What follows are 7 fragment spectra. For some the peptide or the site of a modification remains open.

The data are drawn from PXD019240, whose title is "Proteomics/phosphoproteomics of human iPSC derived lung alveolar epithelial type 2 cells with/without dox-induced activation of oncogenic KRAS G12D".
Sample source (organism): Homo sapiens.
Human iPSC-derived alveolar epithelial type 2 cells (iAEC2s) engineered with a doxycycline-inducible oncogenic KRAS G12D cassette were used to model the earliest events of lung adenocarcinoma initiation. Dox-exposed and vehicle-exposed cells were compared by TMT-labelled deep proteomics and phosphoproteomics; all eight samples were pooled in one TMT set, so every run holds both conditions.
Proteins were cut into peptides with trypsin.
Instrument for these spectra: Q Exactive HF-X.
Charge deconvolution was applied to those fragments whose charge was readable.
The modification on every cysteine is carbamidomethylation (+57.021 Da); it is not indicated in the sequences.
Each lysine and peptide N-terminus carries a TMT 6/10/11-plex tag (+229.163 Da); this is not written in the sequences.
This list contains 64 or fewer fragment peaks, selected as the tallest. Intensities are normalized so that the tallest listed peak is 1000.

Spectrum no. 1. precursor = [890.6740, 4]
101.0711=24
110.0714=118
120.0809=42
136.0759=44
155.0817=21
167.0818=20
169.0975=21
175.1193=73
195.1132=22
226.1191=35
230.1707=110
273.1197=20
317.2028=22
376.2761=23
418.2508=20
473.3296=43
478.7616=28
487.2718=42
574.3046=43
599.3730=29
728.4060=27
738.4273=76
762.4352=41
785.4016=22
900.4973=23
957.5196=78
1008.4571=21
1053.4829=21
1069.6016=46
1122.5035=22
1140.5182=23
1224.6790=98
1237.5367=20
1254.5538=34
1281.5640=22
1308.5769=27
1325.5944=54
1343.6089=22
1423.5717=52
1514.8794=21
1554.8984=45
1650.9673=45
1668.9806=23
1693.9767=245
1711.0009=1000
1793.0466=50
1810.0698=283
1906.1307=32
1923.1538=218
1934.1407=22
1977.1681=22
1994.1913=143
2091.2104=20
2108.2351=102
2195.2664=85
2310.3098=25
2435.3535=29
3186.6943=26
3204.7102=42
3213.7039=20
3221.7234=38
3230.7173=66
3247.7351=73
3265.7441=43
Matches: {"STS(+79.97)ST(+79.97)SSGS(+79.97)NSNALVPVSWKRPQLSQR": "less likely, 30%", "STS(+79.97)ST(+79.97)S(+79.97)SGSNSNALVPVSWKRPQLSQR": "less likely, 15%", "STS(+79.97)ST(+79.97)SS(+79.97)GSNSNALVPVSWKRPQLSQR": "less likely, 15%", "STS(+79.97)ST(+79.97)SSGSNS(+79.97)NALVPVSWKRPQLSQR": "less likely, 10%"}
Too few site-determining ions to place the modification firmly.
Neutral mass: 3558.667 Da
Peak annotations under the best match: [(101.0711, "imm Q"), (175.1193, "y1"), (226.1191, "int. PQ"), (230.1707, "tag ion"), (273.1197, "int. SNA"), (317.2028, "b1"), (418.2508, "b2"), (487.2718, "b3-H3PO4"), (574.3046, "b4-H3PO4"), (728.4060, "y6"), (1514.8794, "y10"), (1693.9767, "y12-NH3"), (1711.0009, "y12"), (1793.0466, "y13-NH3"), (1810.0698, "y13"), (1906.1307, "y14-NH3"), (1923.1538, "y14"), (1977.1681, "y15-NH3"), (1994.1913, "y15"), (2091.2104, "y16-NH3"), (2108.2351, "y16"), (2195.2664, "y17"), (2435.3535, "y20-H3PO4")]

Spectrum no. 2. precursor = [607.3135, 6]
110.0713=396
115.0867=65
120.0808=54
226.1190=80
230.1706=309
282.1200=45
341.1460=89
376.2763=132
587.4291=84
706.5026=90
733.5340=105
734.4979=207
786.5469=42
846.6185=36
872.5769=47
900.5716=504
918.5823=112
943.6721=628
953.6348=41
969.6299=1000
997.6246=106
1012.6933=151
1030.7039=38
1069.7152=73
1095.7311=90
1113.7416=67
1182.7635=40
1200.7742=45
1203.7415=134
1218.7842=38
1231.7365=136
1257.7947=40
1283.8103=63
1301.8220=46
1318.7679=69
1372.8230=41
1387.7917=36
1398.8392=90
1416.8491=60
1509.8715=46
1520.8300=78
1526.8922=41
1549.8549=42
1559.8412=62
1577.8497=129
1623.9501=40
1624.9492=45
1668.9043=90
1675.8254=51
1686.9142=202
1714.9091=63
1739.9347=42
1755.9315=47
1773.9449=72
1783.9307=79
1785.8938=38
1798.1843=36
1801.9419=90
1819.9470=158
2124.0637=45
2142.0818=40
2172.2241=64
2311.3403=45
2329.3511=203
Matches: {"KFPSPPHSSN(+0.98)GHS(+79.97)PQDT(+79.97)STSPIKK": "highly likely, 90%"}
Elemental formula: C143[13C]16H254N36[15N]4O52P2 | Neutral mass: 3637.837 Da
Peak annotations: [(110.0713, "imm H"), (120.0808, "imm F"), (226.1190, "int. PQ"), (230.1706, "tag ion"), (341.1460, "int. PQD"), (376.2763, "y1"), (587.4291, "b1"), (706.5026, "a2"), (733.5340, "y2"), (734.4979, "b2"), (846.6185, "y3"), (900.5716, "b4-H2O"), (918.5823, "b4"), (943.6721, "y4"), (997.6246, "b5-H2O"), (1012.6933, "y5-H2O"), (1030.7039, "y5"), (1113.7416, "y6-H2O"), (1200.7742, "y7-H2O"), (1218.7842, "y7"), (1231.7365, "b7-H2O"), (1301.8220, "y8-H3PO4"), (1318.7679, "b8-H2O"), (1416.8491, "y9-H3PO4"), (1520.8300, "b10-H2O"), (1577.8497, "b11-H2O"), (1714.9091, "b12-H2O"), (1739.9347, "y11"), (1801.9419, "b13-H3PO4"), (2142.0818, "b16-H3PO4")]

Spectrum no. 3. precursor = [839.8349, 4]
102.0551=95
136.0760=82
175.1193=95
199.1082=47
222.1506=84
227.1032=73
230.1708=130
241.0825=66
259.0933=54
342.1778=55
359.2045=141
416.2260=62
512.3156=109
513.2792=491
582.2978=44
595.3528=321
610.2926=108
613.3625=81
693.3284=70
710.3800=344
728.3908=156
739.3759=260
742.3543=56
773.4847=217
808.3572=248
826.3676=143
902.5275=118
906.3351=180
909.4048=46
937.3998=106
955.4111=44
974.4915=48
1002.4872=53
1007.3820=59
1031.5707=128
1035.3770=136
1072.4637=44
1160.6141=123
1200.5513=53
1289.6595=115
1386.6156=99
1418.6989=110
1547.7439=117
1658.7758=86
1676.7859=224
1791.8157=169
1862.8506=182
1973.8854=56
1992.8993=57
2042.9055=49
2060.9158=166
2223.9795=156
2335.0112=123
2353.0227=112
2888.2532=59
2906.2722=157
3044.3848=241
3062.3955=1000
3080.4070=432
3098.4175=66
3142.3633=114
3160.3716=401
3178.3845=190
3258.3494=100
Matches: {"GRS(+79.97)T(+79.97)DEYS(+79.97)EADEEEEEEEGKPSR": "about even, 45%", "GRS(+79.97)TDEY(+79.97)S(+79.97)EADEEEEEEEGKPSR": "about even, 40%"}
Too few site-determining ions to place the modification firmly.
Neutral mass: 3355.310 Da
Peak annotations under the best match: [(102.0551, "imm E"), (136.0760, "imm Y"), (175.1193, "y1"), (222.1506, "b2^2"), (230.1708, "tag ion"), (342.1778, "y3-NH3"), (359.2045, "y3"), (512.3156, "b3-H3PO4"), (582.2978, "a3"), (610.2926, "b3"), (693.3284, "b4-H3PO4"), (773.4847, "y5"), (808.3572, "b5-H3PO4"), (902.5275, "y6"), (906.3351, "b5"), (937.3998, "b6-H3PO4"), (1007.3820, "a6"), (1031.5707, "y7"), (1035.3770, "b6"), (1160.6141, "y8"), (1289.6595, "y9"), (1418.6989, "y10"), (1547.7439, "y11"), (1658.7758, "y12-H2O"), (1676.7859, "y12"), (1791.8157, "y13"), (1862.8506, "y14"), (1973.8854, "y15-H2O"), (2060.9158, "y16-H3PO4"), (2223.9795, "y17-H3PO4"), (2353.0227, "y18-H3PO4")]

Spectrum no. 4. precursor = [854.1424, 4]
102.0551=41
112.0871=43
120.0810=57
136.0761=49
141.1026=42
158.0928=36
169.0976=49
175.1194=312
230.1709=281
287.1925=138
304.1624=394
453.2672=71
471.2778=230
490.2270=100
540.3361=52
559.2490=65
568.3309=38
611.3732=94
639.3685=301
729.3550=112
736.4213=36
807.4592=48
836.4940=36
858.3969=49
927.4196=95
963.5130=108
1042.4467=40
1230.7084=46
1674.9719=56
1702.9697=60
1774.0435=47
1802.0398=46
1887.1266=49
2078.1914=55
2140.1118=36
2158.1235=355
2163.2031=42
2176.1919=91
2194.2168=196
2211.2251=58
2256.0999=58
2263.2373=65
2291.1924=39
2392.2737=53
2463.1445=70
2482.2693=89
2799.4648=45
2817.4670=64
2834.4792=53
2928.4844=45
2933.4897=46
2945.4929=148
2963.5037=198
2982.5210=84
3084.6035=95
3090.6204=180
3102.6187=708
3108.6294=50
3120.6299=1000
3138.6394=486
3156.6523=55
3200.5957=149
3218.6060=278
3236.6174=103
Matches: {"GPSPAPASS(+79.97)PKREVLYDS(+79.97)EGLS(+79.97)GEER": "about even, 60%", "GPSPAPAS(+79.97)SPKREVLYDS(+79.97)EGLS(+79.97)GEER": "less likely, 25%", "GPSPAPASS(+79.97)PKREVLY(+79.97)DSEGLS(+79.97)GEER": "less likely, 5%"}
Too few site-determining ions to place the modification firmly.
Neutral mass: 3412.540 Da
Peak annotations under the best match: [(102.0551, "imm E"), (112.0871, "imm R-NH3"), (136.0761, "imm Y"), (158.0928, "y1-NH3"), (175.1194, "y1"), (230.1709, "tag ion"), (287.1925, "b1"), (304.1624, "y2"), (453.2672, "b3-H2O"), (471.2778, "b3"), (490.2270, "y4"), (540.3361, "a4"), (559.2490, "y5-H3PO4"), (568.3309, "b4"), (611.3732, "a5"), (639.3685, "b5"), (729.3550, "y7-H3PO4"), (736.4213, "b6"), (807.4592, "b7"), (858.3969, "y8-H3PO4"), (963.5130, "b9-H3PO4"), (1702.9697, "b13-H3PO4"), (1802.0398, "b14-H3PO4"), (2078.1914, "b16-H3PO4"), (2291.1924, "b17")]

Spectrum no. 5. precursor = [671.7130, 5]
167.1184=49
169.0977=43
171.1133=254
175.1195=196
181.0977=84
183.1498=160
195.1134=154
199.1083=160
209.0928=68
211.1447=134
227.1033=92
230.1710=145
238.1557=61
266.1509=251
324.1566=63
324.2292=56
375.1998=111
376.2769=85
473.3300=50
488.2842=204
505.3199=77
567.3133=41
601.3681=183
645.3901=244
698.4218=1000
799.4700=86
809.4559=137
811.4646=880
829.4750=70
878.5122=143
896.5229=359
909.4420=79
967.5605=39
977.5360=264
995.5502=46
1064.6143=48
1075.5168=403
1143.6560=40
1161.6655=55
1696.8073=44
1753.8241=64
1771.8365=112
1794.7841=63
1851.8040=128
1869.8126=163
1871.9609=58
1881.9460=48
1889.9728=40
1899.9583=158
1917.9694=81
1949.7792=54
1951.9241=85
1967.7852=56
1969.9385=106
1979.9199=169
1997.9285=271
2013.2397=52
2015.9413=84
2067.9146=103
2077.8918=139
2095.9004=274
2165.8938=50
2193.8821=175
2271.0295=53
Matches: {"SATRPS(+79.97)PS(+79.97)PERSS(+79.97)TGPEPPAPTPLLAER": "less likely, 20%", "SATRPS(+79.97)PS(+79.97)PERS(+79.97)STGPEPPAPTPLLAER": "less likely, 20%", "SATRPS(+79.97)PSPERS(+79.97)S(+79.97)TGPEPPAPTPLLAER": "less likely, 15%", "SATRPSPS(+79.97)PERS(+79.97)S(+79.97)TGPEPPAPTPLLAER": "less likely, 10%"}
Too few site-determining ions to place the modification firmly.
Neutral mass: 3353.529 Da
Peak annotations under the best match: [(167.1184, "int. PP-CO"), (169.0977, "int. PA"), (171.1133, "int. PT-CO"), (175.1195, "y1"), (181.0977, "int. PT-H2O"), (183.1498, "int. PL-CO"), (195.1134, "int. PP"), (199.1083, "int. PT"), (209.0928, "int. PE-H2O"), (211.1447, "int. PL"), (227.1033, "int. PE"), (230.1710, "tag ion"), (266.1509, "int. PPA"), (324.1566, "int. PEP"), (324.2292, "int. PLL"), (375.1998, "y3"), (488.2842, "y4"), (601.3681, "y5"), (645.3901, "b4"), (698.4218, "y6"), (799.4700, "y7"), (811.4646, "b6-H3PO4"), (878.5122, "y8-H2O"), (896.5229, "y8"), (909.4420, "b6"), (967.5605, "y9"), (1064.6143, "y10"), (1075.5168, "b8-H3PO4"), (1143.6560, "y11-H2O"), (1161.6655, "y11"), (1869.8126, "b15-H3PO4"), (1949.7792, "b15-H2O"), (1967.7852, "b15"), (2095.9004, "b17-H3PO4"), (2165.8938, "a17"), (2193.8821, "b17")]

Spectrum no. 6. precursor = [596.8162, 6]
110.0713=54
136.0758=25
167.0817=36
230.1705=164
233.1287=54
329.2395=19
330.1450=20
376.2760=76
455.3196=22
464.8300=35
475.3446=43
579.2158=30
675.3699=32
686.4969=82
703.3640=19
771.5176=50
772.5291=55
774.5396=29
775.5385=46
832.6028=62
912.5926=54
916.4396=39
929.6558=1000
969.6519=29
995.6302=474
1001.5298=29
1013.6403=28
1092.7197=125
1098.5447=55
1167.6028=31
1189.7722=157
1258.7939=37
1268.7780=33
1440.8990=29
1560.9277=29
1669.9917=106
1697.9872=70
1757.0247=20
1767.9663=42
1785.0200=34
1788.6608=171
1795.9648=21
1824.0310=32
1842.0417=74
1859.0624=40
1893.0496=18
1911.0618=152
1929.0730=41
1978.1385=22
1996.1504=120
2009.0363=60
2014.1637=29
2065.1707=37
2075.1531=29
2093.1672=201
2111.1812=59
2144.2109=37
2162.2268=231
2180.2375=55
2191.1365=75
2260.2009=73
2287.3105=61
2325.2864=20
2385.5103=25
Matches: {"VKPETPPRQS(+79.97)HSGS(+79.97)IS(+79.97)PYPKVK": "more likely than not, 70%", "VKPETPPRQSHS(+79.97)GS(+79.97)IS(+79.97)PYPKVK": "less likely, 10%", "VKPET(+79.97)PPRQSHSGS(+79.97)IS(+79.97)PYPKVK": "less likely, 10%", "VKPETPPRQS(+79.97)HS(+79.97)GSIS(+79.97)PYPKVK": "less likely, 5%"}
Too few site-determining ions to place the modification firmly.
Neutral mass: 3574.854 Da
Peak annotations under the best match: [(110.0713, "imm H"), (136.0758, "imm Y"), (230.1705, "tag ion"), (329.2395, "b1"), (376.2760, "y1"), (455.3196, "int. KP"), (475.3446, "y2"), (686.4969, "b2"), (832.6028, "y3"), (912.5926, "b4"), (929.6558, "y4"), (995.6302, "b5-H2O"), (1013.6403, "b5"), (1092.7197, "y5"), (1189.7722, "y6"), (1258.7939, "y7-H3PO4"), (1560.9277, "b10-H3PO4"), (1697.9872, "b11-H3PO4"), (1767.9663, "a11"), (1785.0200, "b12-H3PO4"), (1795.9648, "b11"), (1842.0417, "b13-H3PO4"), (2009.0363, "b14-H3PO4")]

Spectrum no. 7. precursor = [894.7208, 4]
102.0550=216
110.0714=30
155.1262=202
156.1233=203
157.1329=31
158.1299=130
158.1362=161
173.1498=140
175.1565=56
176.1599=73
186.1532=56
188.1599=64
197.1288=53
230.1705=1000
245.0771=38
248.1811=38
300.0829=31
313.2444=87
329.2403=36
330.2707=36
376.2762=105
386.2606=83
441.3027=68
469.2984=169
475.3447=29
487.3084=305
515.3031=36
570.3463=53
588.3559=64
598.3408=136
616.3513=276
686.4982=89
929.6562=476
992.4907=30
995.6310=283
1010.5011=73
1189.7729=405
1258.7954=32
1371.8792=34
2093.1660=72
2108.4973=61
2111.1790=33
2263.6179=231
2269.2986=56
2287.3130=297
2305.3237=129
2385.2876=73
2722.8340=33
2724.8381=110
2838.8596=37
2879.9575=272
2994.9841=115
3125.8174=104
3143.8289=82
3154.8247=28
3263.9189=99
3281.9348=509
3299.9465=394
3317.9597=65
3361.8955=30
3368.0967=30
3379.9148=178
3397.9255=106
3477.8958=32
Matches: {"VKPET(+79.97)PPRQS(+79.97)HSGSIS(+79.97)PYPKVK": "about even, 50%", "VKPET(+79.97)PPRQSHS(+79.97)GSIS(+79.97)PYPKVK": "less likely, 30%", "VKPET(+79.97)PPRQSHSGS(+79.97)IS(+79.97)PYPKVK": "less likely, 5%"}
Too few site-determining ions to place the modification firmly.
Neutral mass: 3574.854 Da
Peak annotations under the best match: [(102.0550, "imm E"), (110.0714, "imm H"), (230.1705, "tag ion"), (329.2403, "b1"), (376.2762, "y1"), (475.3447, "y2"), (686.4982, "b2"), (929.6562, "y4"), (995.6310, "b5-H3PO4"), (1010.5011, "b13^2"), (1189.7729, "y6"), (1258.7954, "y7-H3PO4"), (1371.8792, "y8-H3PO4"), (2385.2876, "y17-H3PO4")]